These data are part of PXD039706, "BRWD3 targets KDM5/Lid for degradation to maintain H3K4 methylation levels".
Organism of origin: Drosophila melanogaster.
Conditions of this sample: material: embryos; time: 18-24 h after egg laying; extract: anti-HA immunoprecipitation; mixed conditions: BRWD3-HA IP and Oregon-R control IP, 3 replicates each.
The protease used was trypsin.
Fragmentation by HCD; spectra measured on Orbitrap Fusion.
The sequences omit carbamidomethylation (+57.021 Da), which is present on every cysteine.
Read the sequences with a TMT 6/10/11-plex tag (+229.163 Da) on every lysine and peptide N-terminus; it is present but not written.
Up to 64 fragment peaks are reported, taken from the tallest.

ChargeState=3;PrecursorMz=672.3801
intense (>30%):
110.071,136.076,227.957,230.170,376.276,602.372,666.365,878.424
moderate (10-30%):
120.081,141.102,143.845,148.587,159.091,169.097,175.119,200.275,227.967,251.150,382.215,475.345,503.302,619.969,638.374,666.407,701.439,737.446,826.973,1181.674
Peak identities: y1 +R (175.119); y6 (666.407); y7 +A (737.446); y11 (1181.674); b3 +SVS (503.302); b4 +Y (666.365); a4 (638.374); imm H (110.071); imm Y (136.076); cleaved tag (230.170)
Likeliest peptide: SVSYPAPAYLAHLVAAR (prob. 0.90)
Modified residues: only the fixed ones | Mass error: -0.9 ppm | Share of listed intensity explained: 46% | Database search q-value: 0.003 | Observed mass: 2014.118 Da